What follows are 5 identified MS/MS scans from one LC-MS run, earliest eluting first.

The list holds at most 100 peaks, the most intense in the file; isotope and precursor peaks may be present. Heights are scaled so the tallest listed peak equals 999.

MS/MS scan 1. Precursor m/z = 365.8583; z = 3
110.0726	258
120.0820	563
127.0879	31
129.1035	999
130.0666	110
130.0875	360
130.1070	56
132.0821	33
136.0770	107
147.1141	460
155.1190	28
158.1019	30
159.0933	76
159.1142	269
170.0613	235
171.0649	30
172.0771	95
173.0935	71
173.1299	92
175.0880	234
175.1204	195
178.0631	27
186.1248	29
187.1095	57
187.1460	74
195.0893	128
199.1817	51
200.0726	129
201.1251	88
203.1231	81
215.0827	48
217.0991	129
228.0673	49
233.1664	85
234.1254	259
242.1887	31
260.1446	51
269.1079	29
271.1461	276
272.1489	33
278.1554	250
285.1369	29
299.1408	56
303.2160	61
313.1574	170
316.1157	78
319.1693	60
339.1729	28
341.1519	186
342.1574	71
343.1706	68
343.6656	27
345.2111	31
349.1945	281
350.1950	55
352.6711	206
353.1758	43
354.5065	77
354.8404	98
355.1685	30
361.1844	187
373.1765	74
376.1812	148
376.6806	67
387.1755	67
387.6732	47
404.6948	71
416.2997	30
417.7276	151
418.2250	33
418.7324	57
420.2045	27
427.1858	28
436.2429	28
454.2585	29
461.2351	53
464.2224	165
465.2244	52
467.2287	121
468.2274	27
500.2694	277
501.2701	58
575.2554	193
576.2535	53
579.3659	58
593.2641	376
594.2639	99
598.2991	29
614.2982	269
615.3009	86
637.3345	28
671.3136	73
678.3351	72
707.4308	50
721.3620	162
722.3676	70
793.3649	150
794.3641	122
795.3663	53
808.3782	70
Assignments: y1 +K 147.1141 | y2 +M 278.1554 | y3 +A 349.1945 | y4 +D 464.2224 | y5 +E 593.2641 | y6 +K 721.3620 | y6^2 361.1844 | y7^2 +L 417.7276 | y1-H2O 129.1035 | y1-NH3 130.0875 | y2-H2O 260.1446 | y5-H2O 575.2554 | y6-NH3^2 352.6711 | a2 234.1254 | int(EDA) 316.1157 | int(KED) 373.1765 | imm. F 120.0820 | y1-H2O 13C 130.1070 | y3 13C 350.1950 | y6-NH3^2 13C 353.1758 | y7^2 13C 418.2250 | y4 13C 465.2244 | y5-H2O 13C 576.2535 | y5 13C 594.2639 | y6 13C 722.3676
Proposed peptide: NFLKEDAMK - 99%
Chemical formula: C48H78N12O15S | Monoisotopic mass: 1094.5430 Da | Bond coverage: 7 of 8 | Protein match: MHC class I polypeptide-related sequence A (MICA, Q29983) | Protein positions: 167-175 | Neutral mass: 1094.553 Da

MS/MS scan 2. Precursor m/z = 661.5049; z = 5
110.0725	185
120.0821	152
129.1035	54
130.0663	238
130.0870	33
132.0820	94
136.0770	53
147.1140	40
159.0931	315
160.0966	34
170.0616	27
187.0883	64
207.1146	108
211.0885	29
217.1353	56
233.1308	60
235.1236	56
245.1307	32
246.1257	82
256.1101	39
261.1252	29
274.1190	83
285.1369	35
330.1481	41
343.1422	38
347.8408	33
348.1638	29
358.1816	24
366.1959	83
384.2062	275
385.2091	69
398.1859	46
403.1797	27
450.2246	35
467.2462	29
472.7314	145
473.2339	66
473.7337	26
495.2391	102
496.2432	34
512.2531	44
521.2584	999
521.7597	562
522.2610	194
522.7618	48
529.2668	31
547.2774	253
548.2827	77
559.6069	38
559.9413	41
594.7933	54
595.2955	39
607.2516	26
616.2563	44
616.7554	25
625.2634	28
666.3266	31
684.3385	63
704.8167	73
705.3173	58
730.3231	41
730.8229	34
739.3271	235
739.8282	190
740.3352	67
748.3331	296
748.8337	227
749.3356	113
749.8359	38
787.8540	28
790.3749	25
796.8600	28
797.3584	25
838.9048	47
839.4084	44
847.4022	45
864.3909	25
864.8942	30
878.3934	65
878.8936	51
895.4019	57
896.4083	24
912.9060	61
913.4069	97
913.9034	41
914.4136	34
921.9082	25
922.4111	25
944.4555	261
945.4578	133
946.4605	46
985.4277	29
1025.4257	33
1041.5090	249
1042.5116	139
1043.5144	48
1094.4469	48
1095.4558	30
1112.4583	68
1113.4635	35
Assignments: y1 +K 147.1140 | y4 +SSE 450.2246 | y5 +P 547.2774 | y6 +H 684.3385 | y7 +Y 847.4022 | y8 +P 944.4555 | y8^2 472.7314 | y9 +P 1041.5090 | y9^2 521.2584 | y9^3 347.8408 | y10^2 +F 594.7933 | b3 +VFH 384.2062 | b13^2 704.8167 | b14^2 +S 748.3331 | b15^2 +P 796.8600 | b16^2 +Y 878.3934 | b17^2 +S 921.9082 | y1-H2O 129.1035 | y1-NH3 130.0870 | y5-H2O 529.2668 | y6-H2O 666.3266 | y9-H2O^2 512.2531 | b3-H2O 366.1959 | b14-H2O^2 739.3271 | b15-H2O^2 787.8540 | b17-H2O^2 912.9060 | int(FP-CO) 217.1353 | int(PY-CO) 233.1308 | int(FP) 245.1307 | int(SW-CO) 246.1257 | int(SW-H2O) 256.1101 | int(PY) 261.1252 | int(SW) 274.1190 | int(FH) 285.1369 | int(PPY) 358.1816 | int(PYH) 398.1859 | int(PPYH) 495.2391 | imm. H 110.0725 | imm. F 120.0821 | imm. Y 136.0770 | imm. W 159.0931 | imm. W 13C 160.0966 | b3 13C 385.2091 | y8^2 13C 473.2339 | y8^2 13C2 473.7337 | int(PPYH) 13C 496.2432 | y9^2 13C 521.7597 | y9^2 13C2 522.2610 | y9^2 13C3 522.7618 | y5 13C 548.2827 | y10^2 13C 595.2955 | b13^2 13C 705.3173 | b14-H2O^2 13C 739.8282 | b14-H2O^2 13C2 740.3352 | b14^2 13C 748.8337 | b14^2 13C2 749.3356 | b14^2 13C3 749.8359 | b15^2 13C 797.3584 | b16^2 13C 878.8936 | b17-H2O^2 13C 913.4069 | b17-H2O^2 13C2 913.9034 | b17^2 13C 922.4111 | y8 13C 945.4578 | y8 13C2 946.4605 | y9 13C 1042.5116 | y9 13C2 1043.5144
Proposed peptide: VFHPGISSN[Deamidated]HTDDSPYSWSFPPYHPSSEK - 99%
Chemical formula: C151H203N37O48 | Monoisotopic mass: 3302.4581 Da | Bond coverage: 14 of 28 | Protein match: Iduronate 2-sulfatase (IDS, P22304) | Protein positions: 136-164 | Neutral mass: 3302.488 Da

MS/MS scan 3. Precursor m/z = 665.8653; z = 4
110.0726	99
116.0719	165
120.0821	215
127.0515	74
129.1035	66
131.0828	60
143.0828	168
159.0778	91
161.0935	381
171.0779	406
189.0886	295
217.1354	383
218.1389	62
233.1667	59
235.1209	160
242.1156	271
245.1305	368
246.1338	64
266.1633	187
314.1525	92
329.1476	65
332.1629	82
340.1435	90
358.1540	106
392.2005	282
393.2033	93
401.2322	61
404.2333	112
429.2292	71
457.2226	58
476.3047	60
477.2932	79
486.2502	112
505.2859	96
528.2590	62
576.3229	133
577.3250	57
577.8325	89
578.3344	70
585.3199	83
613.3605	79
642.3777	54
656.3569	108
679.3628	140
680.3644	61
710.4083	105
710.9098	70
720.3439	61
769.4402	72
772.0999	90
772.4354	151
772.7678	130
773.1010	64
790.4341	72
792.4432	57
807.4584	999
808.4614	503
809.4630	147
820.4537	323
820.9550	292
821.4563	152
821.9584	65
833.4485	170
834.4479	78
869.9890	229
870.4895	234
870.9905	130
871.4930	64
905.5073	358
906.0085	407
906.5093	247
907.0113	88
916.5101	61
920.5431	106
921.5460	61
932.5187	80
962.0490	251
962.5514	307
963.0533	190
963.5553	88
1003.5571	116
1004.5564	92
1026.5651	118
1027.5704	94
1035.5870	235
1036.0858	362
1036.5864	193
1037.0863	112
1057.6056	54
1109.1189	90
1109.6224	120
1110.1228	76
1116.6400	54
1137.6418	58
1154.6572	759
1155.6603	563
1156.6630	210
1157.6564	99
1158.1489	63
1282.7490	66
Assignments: y5 710.4083 | y6 +P 807.4584 | y6^2 404.2333 | y7 +I 920.5431 | y8 +H 1057.6056 | y9 +P 1154.6572 | y9^2 577.8325 | y10 +K 1282.7490 | y13^2 +GYH 820.4537 | y14^2 +V 869.9890 | y15^2 +A 905.5073 | y16^2 +L 962.0490 | y17^2 +F 1035.5870 | y18^2 +F 1109.1189 | y19^3 +P 772.0999 | b2 +TS 189.0886 | y1-H2O 129.1035 | y6-NH3 790.4341 | b2-H2O 171.0779 | b3-H2O 242.1156 | b4-H2O 329.1476 | b7-H2O 720.3439 | a2 161.0935 | int(SA-CO) 131.0828 | int(SA) 159.0778 | int(PF-CO) 217.1354 | int(PH) 235.1209 | int(PF) 245.1305 | int(HK) 266.1633 | int(SPF-H2O) 314.1525 | int(SPF) 332.1629 | int(GYH) 358.1540 | int(PFF) 392.2005 | int(PFR) 401.2322 | int(YHK) 429.2292 | int(VGYH) 457.2226 | int(KPHI) 476.3047 | int(GYHK) 486.2502 | int(PFFL) 505.2859 | int(PFFLA) 576.3229 | imm. H 110.0726 | imm. F 120.0821 | int(PF-CO) 13C 218.1389 | int(PF) 13C 246.1338 | int(PFF) 13C 393.2033 | int(PFFLA) 13C 577.3250 | y9^2 13C 578.3344 | y19^3 13C 772.4354 | y19^3 13C2 772.7678 | y19^3 13C3 773.1010 | y6 13C 808.4614 | y6 13C2 809.4630 | y13^2 13C 820.9550 | y13^2 13C2 821.4563 | y13^2 13C3 821.9584 | y14^2 13C 870.4895 | y14^2 13C2 870.9905 | y14^2 13C3 871.4930 | y15^2 13C 906.0085 | y15^2 13C2 906.5093 | y15^2 13C3 907.0113 | y7 13C 921.5460 | y16^2 13C 962.5514 | y16^2 13C2 963.0533 | y16^2 13C3 963.5553 | y17^2 13C 1036.0858 | y17^2 13C2 1036.5864 | y17^2 13C3 1037.0863 | y18^2 13C 1109.6224 | y18^2 13C2 1110.1228 | y9 13C 1155.6603 | y9 13C2 1156.6630 | y9 13C3 1157.6564
Proposed peptide: TSASPFFLAVGYHKPHIPFRYPK - 99%
Chemical formula: C130H186N32O29 | Monoisotopic mass: 2659.4063 Da | Bond coverage: 14 of 22 | Protein match: Iduronate 2-sulfatase (IDS, P22304) | Protein positions: 214-236 | Neutral mass: 2659.432 Da

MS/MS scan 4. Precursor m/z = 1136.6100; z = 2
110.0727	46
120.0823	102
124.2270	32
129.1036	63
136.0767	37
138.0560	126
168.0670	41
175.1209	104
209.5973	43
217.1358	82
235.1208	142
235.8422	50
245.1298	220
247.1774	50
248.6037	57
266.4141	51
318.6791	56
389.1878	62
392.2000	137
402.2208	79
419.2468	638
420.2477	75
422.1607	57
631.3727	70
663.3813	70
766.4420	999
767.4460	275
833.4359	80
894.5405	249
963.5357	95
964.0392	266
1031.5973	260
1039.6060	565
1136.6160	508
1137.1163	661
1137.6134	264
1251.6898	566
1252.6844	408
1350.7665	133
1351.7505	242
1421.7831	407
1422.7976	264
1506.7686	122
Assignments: y1 +R 175.1209 | y3 +PF 419.2468 | y6 +PHI 766.4420 | y7 +K 894.5405 | y8 +H 1031.5973 | y10 +GY 1251.6898 | y11 +V 1350.7665 | y12 +A 1421.7831 | y16^2 963.5357 | b14 1506.7686 | y3-NH3 402.2208 | b8-H2O 833.4359 | p^2 1136.6160 | int(PF-CO) 217.1358 | int(PH) 235.1208 | int(PF) 245.1298 | int(PFF) 392.2000 | imm. H 110.0727 | imm. F 120.0823 | imm. Y 136.0767 | y3 13C 420.2477 | y6 13C 767.4460 | p^2 13C 1137.1163 | p^2 13C2 1137.6134 | y10 13C 1252.6844 | y12 13C 1422.7976
Proposed peptide: TSASPFFLAVGYHKPHIPFR - 90%
Chemical formula: C110H158N28O25 | Monoisotopic mass: 2271.1953 Da | Bond coverage: 9 of 19 | Protein match: Iduronate 2-sulfatase (IDS, P22304) | Protein positions: 214-233 | Neutral mass: 2271.205 Da

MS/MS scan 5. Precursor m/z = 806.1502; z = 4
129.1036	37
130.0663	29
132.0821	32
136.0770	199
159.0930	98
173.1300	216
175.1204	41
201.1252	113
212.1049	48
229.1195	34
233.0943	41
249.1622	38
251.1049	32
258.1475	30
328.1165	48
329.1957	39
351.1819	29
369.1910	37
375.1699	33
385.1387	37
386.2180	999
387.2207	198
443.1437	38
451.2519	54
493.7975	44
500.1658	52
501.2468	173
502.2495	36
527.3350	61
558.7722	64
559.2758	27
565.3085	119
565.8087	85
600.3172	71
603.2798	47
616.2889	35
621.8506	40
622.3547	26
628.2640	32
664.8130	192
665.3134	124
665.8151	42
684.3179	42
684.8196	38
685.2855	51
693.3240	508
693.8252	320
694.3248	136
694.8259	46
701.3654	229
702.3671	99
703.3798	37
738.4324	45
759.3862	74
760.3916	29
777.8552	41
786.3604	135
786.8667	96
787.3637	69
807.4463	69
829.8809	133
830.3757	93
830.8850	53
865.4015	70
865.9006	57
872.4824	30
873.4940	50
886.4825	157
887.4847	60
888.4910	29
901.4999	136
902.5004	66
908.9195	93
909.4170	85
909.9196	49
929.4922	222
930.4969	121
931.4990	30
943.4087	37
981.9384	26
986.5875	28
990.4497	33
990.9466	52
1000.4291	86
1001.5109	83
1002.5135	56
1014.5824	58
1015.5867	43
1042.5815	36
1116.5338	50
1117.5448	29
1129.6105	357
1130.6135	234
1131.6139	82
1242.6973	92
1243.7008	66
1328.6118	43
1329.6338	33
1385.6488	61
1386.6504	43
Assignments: y1 +R 175.1204 | y3 +PG 329.1957 | y4 +G 386.2180 | y5 +D 501.2468 | y6 +V 600.3172 | y7 +T 701.3654 | y7^2 351.1819 | y9 +GK 886.4825 | y10 +D 1001.5109 | y11 +D 1116.5338 | y11^2 558.7722 | y12^2 +D 616.2889 | y13 +P 1328.6118 | y13^2 664.8130 | y14 +G 1385.6488 | y14^2 693.3240 | y15^2 +W 786.3604 | y16^2 +S 829.8809 | y17^2 +A 865.4015 | y18^2 +S 908.9195 | y19^2 +Y 990.4497 | b2 +SL 201.1252 | b3 +G 258.1475 | b5 +IR 527.3350 | b7 +PN 738.4324 | b8 +Y 901.4999 | b8^2 451.2519 | b9 +I 1014.5824 | b10 +D 1129.6105 | b10^2 565.3085 | b11 +I 1242.6973 | b11^2 621.8506 | b12^2 +Y 703.3798 | y4-NH3 369.1910 | y14-H2O^2 684.3179 | y15-NH3^2 777.8552 | a2 173.1300 | a9 986.5875 | int(PN) 212.1049 | int(ID) 229.1195 | int(YS-H2O) 233.0943 | int(YS) 251.1049 | int(PDD) 328.1165 | int(PNY) 375.1699 | int(GPDD) 385.1387 | int(PDDD) 443.1437 | int(PDDDG) 500.1658 | int(PNYID) 603.2798 | int(PDDDGK) 628.2640 | imm. Y 136.0770 | imm. W 159.0930 | y4 13C 387.2207 | y5 13C 502.2495 | y11^2 13C 559.2758 | b10^2 13C 565.8087 | b11^2 13C 622.3547 | y13^2 13C 665.3134 | y13^2 13C2 665.8151 | y14-H2O^2 13C 684.8196 | y14^2 13C 693.8252 | y14^2 13C2 694.3248 | y14^2 13C3 694.8259 | y7 13C 702.3671 | y15^2 13C 786.8667 | y15^2 13C2 787.3637 | y16^2 13C 830.3757 | y17^2 13C 865.9006 | y9 13C 887.4847 | y9 13C2 888.4910 | b8 13C 902.5004 | y18^2 13C 909.4170 | y18^2 13C2 909.9196 | y19^2 13C 990.9466 | y10 13C 1002.5135 | b9 13C 1015.5867 | y11 13C 1117.5448 | b10 13C 1130.6135 | b10 13C2 1131.6139 | b11 13C 1243.7008 | y14 13C 1386.6504
Proposed peptide: SLGIRPNYIDIYSASWGPDDDGKTVDGPGR - 99%
Chemical formula: C141H213N39O48 | Monoisotopic mass: 3220.5425 Da | Bond coverage: 24 of 29 | Protein match: Proprotein convertase subtilisin/kexin type 6 (PCSK6, P29122) | Protein positions: 291-320 | Neutral mass: 3220.572 Da

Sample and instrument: Organism: Homo sapiens. Proteolysis was carried out with trypsin. Fragmented using HCD.